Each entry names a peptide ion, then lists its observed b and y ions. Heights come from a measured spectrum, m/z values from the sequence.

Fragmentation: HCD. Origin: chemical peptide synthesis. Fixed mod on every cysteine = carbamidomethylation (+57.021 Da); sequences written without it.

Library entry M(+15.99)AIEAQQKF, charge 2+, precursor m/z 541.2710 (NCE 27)
166.086 | 9 [y1]
219.080 | 64 [b2]
294.181 | 25 [y2]
332.164 | 66 [b3]
422.240 | 10 [y3]
432.235 | 3 [y7^2]
458.731 | 6 [b8^2]
461.206 | 15 [b4]
532.244 | 21 [b5]
550.298 | 11 [y4]
621.336 | 37 [y5]
660.302 | 9 [b6]
750.378 | 100 [y6]
788.361 | 12 [b7]
863.462 | 75 [y7]
916.456 | 2 [b8]
934.499 | 20 [y8]

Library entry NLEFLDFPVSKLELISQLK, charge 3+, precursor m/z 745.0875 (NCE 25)
147.113 | 1 [y1]
228.134 | 32 [b2]
357.177 | 17 [b3]
388.255 | 1 [y3]
475.287 | 4 [y4]
504.245 | 6 [b4]
579.858 | 1 [y10^2]
588.372 | 4 [y5]
617.329 | 3 [b5]
677.919 | 16 [y12^2]
701.456 | 4 [y6]
732.356 | 1 [b6]
751.453 | 18 [y13^2]
766.903 | 1 [b13^2]
808.967 | 30 [y14^2]
823.445 | 1 [b14^2]
830.498 | 3 [y7]
865.509 | 35 [y15^2]
879.425 | 1 [b7]
939.043 | 77 [y16^2]
943.582 | 3 [y8]
1003.564 | 100 [y17^2]
1060.106 | 1 [y18^2]
1158.709 | 1 [y10]
1354.830 | 4 [y12]

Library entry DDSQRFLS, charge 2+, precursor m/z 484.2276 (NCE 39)
106.050 | 45 [y1]
219.134 | 14 [y2]
231.061 | 61 [b2]
301.630 | 10 [b5^2]
318.093 | 5 [b3]
446.152 | 2 [b4]
522.303 | 31 [y4]
602.253 | 100 [b5]
650.362 | 29 [y5]
737.394 | 81 [y6]
749.321 | 33 [b6]
852.421 | 4 [y7]
862.405 | 11 [b7]

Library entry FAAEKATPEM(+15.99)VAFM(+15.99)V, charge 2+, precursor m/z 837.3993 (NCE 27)
219.113 | 25 [b2]
265.122 | 100 [y2]
290.150 | 8 [b3]
412.190 | 59 [y3]
419.193 | 12 [b4]
483.227 | 16 [y4]
546.755 | 45 [b10^2]
582.296 | 17 [y5]
596.289 | 44 [b11^2]
618.325 | 20 [b6]
631.808 | 51 [b12^2]
705.342 | 19 [b13^2]
719.372 | 89 [b7]
728.347 | 3 [y13^2]
729.331 | 5 [y6]
778.860 | 12 [b14^2]
816.425 | 2 [b8]
945.468 | 8 [b9]
955.426 | 47 [y8]
1056.474 | 5 [y9]
1092.503 | 12 [b10]
1191.571 | 26 [b11]
1255.606 | 3 [y11]
1262.609 | 34 [b12]
1384.649 | 2 [y12]
1409.677 | 22 [b13]
1455.686 | 2 [y13]

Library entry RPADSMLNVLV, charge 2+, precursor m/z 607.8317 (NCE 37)
118.086 | 5 [y1]
231.170 | 13 [y2]
325.198 | 3 [b3]
440.225 | 10 [b4]
443.216 | 3 [b8^2]
527.257 | 9 [b5]
658.298 | 42 [b6]
771.382 | 30 [b7]
885.425 | 100 [b8]
984.493 | 20 [b9]

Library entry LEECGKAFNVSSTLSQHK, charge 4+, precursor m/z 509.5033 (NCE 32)
147.113 | 30 [y1]
243.134 | 80 [b2]
250.135 | 4 [y4^2]
284.172 | 44 [y2]
306.677 | 13 [y5^2]
357.201 | 14 [y6^2]
359.165 | 2 [b6^2]
372.177 | 9 [b3]
400.717 | 19 [y7^2]
412.230 | 9 [y3]
444.233 | 29 [y8^2]
468.218 | 6 [b8^2]
493.767 | 9 [y9^2]
499.262 | 100 [y4]
501.935 | 4 [y14^3]
525.240 | 23 [b9^2]
532.207 | 4 [b4]
555.279 | 12 [y15^3]
574.774 | 7 [b10^2]
598.293 | 14 [y16^3]
612.346 | 60 [y5]
618.290 | 5 [b11^2]
624.323 | 5 [y11^2]
630.300 | 5 [b17^3]
641.307 | 13 [y17^3]
659.841 | 6 [y12^2]
713.394 | 47 [y6]
723.889 | 3 [y13^2]
752.399 | 16 [y14^2]
800.426 | 79 [y7]
832.415 | 14 [y15^2]
887.458 | 76 [y8]
935.429 | 5 [b8]
986.527 | 7 [y9]
1049.472 | 7 [b9]
1100.569 | 3 [y10]
1148.541 | 2 [b10]

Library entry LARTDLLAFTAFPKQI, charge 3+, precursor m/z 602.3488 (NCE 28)
132.102 | 18 [y1]
185.128 | 4 [b2]
243.158 | 2 [y4^2]
260.160 | 13 [y2]
279.156 | 1 [b5^2]
316.692 | 7 [y5^2]
335.698 | 6 [b6^2]
341.230 | 2 [b3]
388.255 | 11 [y3]
392.240 | 11 [b7^2]
402.734 | 5 [y7^2]
427.758 | 19 [b8^2]
442.277 | 1 [b4]
476.269 | 5 [y8^2]
485.308 | 100 [y4]
501.293 | 17 [b9^2]
551.816 | 22 [b10^2]
557.304 | 13 [b5]
587.335 | 3 [b11^2]
632.377 | 58 [y5]
670.388 | 50 [b6]
703.414 | 39 [y6]
709.396 | 1 [b13^2]
773.443 | 2 [b14^2]
783.472 | 49 [b7]
804.461 | 33 [y7]
837.472 | 27 [b15^2]
846.478 | 1 [y15^2]
854.509 | 98 [b8]
951.530 | 15 [y8]
1001.578 | 22 [b9]
1022.567 | 7 [y9]
1102.625 | 3 [b10]
1173.663 | 9 [b11]
1320.731 | 10 [b12]
1545.879 | 1 [b14]

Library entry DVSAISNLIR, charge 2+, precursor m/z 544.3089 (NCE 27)
175.119 | 6 [y1]
215.103 | 35 [b2]
288.203 | 5 [y2]
302.135 | 11 [b3]
358.227 | 7 [y6^2]
373.172 | 12 [b4]
393.745 | 1 [y7^2]
401.287 | 2 [y3]
437.261 | 5 [y8^2]
486.256 | 4 [b5]
486.795 | 1 [y9^2]
515.330 | 9 [y4]
573.288 | 1 [b6]
602.362 | 69 [y5]
687.331 | 1 [b7]
715.446 | 51 [y6]
786.483 | 26 [y7]
800.415 | 1 [b8]
873.515 | 100 [y8]